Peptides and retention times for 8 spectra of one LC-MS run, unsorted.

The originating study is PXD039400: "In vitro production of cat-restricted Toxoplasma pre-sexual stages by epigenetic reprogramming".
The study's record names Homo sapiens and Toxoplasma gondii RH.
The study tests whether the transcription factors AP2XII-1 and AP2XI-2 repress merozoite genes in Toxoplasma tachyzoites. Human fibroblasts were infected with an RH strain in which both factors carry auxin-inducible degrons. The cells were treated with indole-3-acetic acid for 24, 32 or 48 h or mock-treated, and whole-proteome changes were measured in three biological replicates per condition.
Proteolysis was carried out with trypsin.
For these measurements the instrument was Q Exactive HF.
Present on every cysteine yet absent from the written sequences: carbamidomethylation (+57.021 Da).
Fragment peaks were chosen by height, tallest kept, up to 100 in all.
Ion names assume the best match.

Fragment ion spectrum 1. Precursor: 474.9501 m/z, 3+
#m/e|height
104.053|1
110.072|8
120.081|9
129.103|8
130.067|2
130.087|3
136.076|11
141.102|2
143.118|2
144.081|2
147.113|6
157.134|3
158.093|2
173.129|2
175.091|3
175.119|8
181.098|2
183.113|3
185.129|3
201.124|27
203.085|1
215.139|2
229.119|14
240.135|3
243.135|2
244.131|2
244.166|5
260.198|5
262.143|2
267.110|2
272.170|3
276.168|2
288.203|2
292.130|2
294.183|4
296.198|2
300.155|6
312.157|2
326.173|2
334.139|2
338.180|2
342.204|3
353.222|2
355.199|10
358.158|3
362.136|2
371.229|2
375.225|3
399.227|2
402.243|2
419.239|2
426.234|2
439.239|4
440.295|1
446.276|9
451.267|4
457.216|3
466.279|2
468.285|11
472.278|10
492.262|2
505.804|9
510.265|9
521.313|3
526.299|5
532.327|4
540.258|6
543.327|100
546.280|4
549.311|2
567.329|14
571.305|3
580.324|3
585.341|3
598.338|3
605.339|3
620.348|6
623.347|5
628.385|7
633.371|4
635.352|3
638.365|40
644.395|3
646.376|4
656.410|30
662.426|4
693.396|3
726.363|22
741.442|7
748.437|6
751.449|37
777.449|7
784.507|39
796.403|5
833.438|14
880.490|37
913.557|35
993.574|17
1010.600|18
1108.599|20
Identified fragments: IA-CO internal (157.13) | y1-NH3 (158.09) | y1 (175.12) | IA internal (185.13) | a2 (201.12) | LT internal (215.14) | b2 (229.12) | y5++ (272.17) | y2 (276.17) | b3 (342.20) | EKL-H2O internal (353.22) | PEK internal (355.20) | EKL internal (371.23) | APEK internal (426.23) | y4 (446.28) | PEKL internal (468.29) | y9++ (505.80) | y5-NH3 (526.30) | y5 (543.33) | y6 (656.41) | y7 (784.51) | y8 (913.56) | y9-NH3 (993.57) | y9 (1010.60)
Putative peptide: DLIAPEKLPGLTR (very strong)
Probable co-eluting peptide: MALDIEIATYRK, charge 3, m/z 475.26; its peaks: y1 (147.11) | b2 (203.09) | y3 (466.28) | y4 (567.33) | y5 (638.37) | y6 (751.45) | y7 (880.49) | y9 (1108.60)
RT: 124.6 min

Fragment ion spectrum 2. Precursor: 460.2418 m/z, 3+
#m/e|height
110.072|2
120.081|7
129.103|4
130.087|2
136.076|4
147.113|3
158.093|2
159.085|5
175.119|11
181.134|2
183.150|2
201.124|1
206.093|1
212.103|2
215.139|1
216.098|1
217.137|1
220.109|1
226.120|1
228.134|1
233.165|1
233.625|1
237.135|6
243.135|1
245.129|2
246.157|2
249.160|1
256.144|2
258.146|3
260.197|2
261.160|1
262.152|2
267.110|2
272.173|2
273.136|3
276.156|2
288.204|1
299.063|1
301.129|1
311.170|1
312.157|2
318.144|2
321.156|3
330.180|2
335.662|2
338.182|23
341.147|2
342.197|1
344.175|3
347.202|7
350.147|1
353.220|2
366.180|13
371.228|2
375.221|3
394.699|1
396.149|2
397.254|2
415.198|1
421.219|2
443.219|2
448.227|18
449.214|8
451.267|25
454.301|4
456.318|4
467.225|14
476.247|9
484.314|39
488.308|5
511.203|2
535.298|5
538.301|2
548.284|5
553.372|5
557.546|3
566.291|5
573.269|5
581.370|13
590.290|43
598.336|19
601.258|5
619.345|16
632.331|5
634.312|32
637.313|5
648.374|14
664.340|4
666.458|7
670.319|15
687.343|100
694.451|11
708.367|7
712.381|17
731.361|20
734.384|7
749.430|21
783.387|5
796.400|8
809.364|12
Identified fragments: H immonium (110.07) | F immonium (120.08) | Y immonium (136.08) | y1-NH3 (158.09) | y1 (175.12) | b2 (237.14) | y2-NH3 (321.16) | y2 (338.18) | b3 (366.18) | b4-H2O (449.21) | y3 (451.27) | b4 (467.23) | a5 (538.30) | b5-H2O (548.28) | b5 (566.29) | y4 (598.34) | y5 (712.38) | y6-NH3 (796.40)
Putative peptide: VHETVTNFLYR (very strong)
Probable co-eluting peptide: KIEIPLPNETAR, charge 3, m/z 460.93; its peaks: y2 (246.16) | y3 (347.20) | b3 (371.23) | y4 (476.25) | b4 (484.31) | b5 (581.37) | y5 (590.29) | y6 (687.34) | b6 (694.45)
RT: 90.4 min

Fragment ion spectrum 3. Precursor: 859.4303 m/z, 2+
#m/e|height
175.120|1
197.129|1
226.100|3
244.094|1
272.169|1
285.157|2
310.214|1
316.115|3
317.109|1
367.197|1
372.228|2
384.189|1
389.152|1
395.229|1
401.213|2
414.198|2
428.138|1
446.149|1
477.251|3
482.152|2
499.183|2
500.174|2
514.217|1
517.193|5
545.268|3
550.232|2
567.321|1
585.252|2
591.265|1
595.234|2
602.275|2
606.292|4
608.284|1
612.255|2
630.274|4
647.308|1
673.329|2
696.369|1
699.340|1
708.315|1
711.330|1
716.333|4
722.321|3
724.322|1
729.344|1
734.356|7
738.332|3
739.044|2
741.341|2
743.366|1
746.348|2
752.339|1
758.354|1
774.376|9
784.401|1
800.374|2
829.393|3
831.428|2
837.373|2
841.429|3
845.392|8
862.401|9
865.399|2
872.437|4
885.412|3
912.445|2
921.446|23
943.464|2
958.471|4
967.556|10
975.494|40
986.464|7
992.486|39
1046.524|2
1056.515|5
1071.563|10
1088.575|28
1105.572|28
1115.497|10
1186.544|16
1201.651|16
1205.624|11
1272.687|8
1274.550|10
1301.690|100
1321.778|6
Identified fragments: DEA internal (316.12) | b3 (317.11) | QEM internal (389.15) | b4-H2O (428.14) | b4 (446.15) | y4 (477.25) | b5-H2O (499.18) | b5 (517.19) | a6 (602.28) | y5 (606.29) | b6-H2O (612.26) | b6 (630.27) | y6-H2O (716.33) | y6 (734.36) | b7 (743.37) | y7-NH3 (845.39) | y7 (862.40) | y8-NH3 (958.47) | y8 (975.49) | y9-NH3 (1071.56) | y9 (1088.58) | y10 (1201.65) | y11 (1272.69)
Putative peptide: SNDEALILQQEMQAK (very strong)
Probable co-eluting peptide: VANEPVLAFTQGSPER, charge 2, m/z 857.94; its peaks: y1 (175.12) | b3 (285.16) | y3 (401.21) | b4 (414.20) | y5 (545.27) | y6 (673.33) | y7 (774.38) | y8 (921.45) | y9 (992.49) | y10 (1105.57) | y12 (1301.69)
RT: 106.7 min

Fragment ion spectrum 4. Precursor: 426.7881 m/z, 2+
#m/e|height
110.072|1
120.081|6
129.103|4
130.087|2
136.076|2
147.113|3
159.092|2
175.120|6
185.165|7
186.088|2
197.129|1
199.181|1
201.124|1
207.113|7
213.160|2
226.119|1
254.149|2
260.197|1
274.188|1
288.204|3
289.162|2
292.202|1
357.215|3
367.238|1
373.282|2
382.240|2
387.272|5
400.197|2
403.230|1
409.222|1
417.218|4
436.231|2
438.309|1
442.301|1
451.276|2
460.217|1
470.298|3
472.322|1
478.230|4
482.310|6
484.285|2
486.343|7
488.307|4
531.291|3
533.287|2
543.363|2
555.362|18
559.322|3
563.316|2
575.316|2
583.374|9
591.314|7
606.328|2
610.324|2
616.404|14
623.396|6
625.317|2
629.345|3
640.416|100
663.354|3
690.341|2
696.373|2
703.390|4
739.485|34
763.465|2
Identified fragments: y1 (175.12) | a2 (185.17) | PV internal (197.13) | b2 (213.16) | VGP internal (254.15) | y2 (274.19) | y5++ (292.20) | b4 (367.24) | y3 (387.27) | y4 (486.34) | y6 (640.42) | y7 (739.49)
Putative peptide: IVGPVLVR (very strong)
RT: 71.6 min

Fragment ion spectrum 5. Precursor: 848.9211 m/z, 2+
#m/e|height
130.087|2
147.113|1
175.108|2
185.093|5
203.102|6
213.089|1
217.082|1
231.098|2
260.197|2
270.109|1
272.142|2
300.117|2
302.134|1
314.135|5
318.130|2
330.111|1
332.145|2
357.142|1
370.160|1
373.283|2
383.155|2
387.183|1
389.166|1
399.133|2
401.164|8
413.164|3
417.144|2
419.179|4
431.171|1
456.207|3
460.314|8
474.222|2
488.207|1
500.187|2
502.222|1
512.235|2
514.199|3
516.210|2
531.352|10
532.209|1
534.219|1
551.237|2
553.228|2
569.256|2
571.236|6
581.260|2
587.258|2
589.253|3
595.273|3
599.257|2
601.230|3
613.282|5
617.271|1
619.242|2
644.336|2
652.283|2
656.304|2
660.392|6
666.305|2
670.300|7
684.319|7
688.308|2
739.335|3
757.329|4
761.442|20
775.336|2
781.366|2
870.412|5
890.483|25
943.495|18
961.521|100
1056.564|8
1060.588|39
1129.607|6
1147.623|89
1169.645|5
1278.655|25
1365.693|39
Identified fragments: y1-NH3 (130.09) | y1 (147.11) | a2 (175.11) | b2-H2O (185.09) | b2 (203.10) | TE-H2O internal (213.09) | ES internal (217.08) | TE internal (231.10) | y2 (260.20) | TES-H2O internal (300.12) | AET internal (302.13) | b3-H2O (314.14) | TES internal (318.13) | b3 (332.15) | y3 (373.28) | TEAS internal (389.17) | b4-H2O (401.16) | b4 (419.18) | y4 (460.31) | y5 (531.35) | b5-H2O (532.21) | b6-H2O (619.24) | y6 (660.39) | y7 (761.44) | y8 (890.48) | y9 (961.52) | y10 (1060.59) | y11-H2O (1129.61) | y11 (1147.62) | y12 (1278.66) | y13 (1365.69)
Putative peptide: TTESMSVAETEASILK (very strong)
RT: 128.5 min

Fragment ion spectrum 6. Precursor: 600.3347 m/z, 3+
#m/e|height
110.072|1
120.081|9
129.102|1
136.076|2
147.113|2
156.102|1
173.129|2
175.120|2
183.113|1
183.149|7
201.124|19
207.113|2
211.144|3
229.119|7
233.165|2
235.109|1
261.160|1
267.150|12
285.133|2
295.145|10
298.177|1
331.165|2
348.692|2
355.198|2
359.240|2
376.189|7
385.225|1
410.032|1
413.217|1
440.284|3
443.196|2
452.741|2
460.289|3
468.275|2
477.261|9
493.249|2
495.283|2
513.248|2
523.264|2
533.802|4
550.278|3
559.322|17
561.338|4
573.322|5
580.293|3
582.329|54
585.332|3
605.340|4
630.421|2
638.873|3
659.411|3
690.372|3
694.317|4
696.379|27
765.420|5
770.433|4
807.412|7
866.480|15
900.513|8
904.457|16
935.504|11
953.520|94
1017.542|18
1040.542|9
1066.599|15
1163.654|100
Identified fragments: H immonium (110.07) | F immonium (120.08) | y1-H2O (129.10) | y1 (147.11) | IP-CO internal (183.15) | a2 (201.12) | IP internal (211.14) | b2 (229.12) | IF-CO internal (233.17) | IF internal (261.16) | FF-CO internal (267.15) | FF internal (295.15) | PIS internal (298.18) | y6++ (348.69) | PISG internal (355.20) | b3 (376.19) | GQNL internal (413.22) | y9++ (477.26) | b4 (523.26) | y10++ (533.80) | y5 (559.32) | y11-H2O++ (573.32) | y11++ (582.33) | PISGLH internal (605.34) | y12++ (638.87) | y6 (696.38) | y8 (866.48) | y9-H2O (935.50) | y9 (953.52) | y10 (1066.60) | y11 (1163.65)
Putative peptide: DIFFIPISGLHGQNLK (very strong)
RT: 243.0 min

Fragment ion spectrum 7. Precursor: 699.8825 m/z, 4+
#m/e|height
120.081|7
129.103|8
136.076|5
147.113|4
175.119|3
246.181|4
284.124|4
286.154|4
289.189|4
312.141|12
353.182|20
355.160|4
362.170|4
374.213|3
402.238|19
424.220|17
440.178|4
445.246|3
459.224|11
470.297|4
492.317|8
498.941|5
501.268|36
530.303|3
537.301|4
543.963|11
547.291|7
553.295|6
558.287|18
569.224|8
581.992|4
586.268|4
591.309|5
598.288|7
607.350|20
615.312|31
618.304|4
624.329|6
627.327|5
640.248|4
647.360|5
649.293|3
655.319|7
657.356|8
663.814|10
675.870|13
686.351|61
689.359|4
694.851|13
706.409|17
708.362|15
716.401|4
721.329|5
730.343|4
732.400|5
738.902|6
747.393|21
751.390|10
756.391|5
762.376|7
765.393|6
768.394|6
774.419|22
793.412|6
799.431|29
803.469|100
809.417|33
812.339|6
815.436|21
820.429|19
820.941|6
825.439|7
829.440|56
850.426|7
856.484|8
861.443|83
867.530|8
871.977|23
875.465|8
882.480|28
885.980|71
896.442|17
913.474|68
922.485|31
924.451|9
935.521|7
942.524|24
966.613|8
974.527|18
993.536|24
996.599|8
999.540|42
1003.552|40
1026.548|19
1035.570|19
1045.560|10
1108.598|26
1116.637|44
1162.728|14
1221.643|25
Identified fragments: y1-H2O (129.10) | Y immonium (136.08) | y1 (147.11) | GPE internal (284.12) | y3 (289.19) | PDAA internal (355.16) | b4 (470.30) | b14+++ (498.94) | y5 (501.27) | b15+++ (553.30) | y6-NH3 (598.29) | b11++ (607.35) | y6 (615.31) | PHGSYL internal (655.32) | y7 (686.35) | b14-H2O++ (738.90) | y8 (799.43) | b15-H2O++ (820.43) | b15++ (829.44) | b16++ (885.98) | y9-NH3 (896.44) | y9 (913.47) | b17++ (942.52) | b18++ (999.54) | b9 (1003.55) | y10 (1026.55) | b10 (1116.64)
Putative peptide: LKLDGPEHILPHGSYLINLANPDAAK (very strong)
RT: 196.3 min

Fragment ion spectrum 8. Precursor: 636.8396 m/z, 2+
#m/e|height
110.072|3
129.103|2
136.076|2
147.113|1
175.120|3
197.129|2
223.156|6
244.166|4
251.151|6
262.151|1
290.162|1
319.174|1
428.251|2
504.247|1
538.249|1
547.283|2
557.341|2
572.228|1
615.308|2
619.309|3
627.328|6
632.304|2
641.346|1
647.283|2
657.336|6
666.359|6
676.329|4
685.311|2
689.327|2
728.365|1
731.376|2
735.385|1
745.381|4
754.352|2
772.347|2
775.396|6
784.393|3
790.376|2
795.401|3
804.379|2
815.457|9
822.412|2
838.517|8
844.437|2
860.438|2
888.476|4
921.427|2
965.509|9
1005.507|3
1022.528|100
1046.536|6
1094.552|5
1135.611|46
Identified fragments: H immonium (110.07) | Y immonium (136.08) | y1 (175.12) | a2 (223.16) | b2 (251.15) | b3-H2O (290.16) | y5 (666.36) | y6 (795.40) | b8 (822.41) | y8 (965.51) | y9-NH3 (1005.51) | y9 (1022.53) | y10 (1135.61)
Putative peptide: HLGGLETNYIR (very strong)
Probable co-eluting peptide: QPGTLVEIDSGR, charge 2, m/z 636.34; its peaks: y3 (319.17) | y5 (547.28) | y6 (676.33) | y7 (775.40) | y8 (888.48)
RT: 62.6 min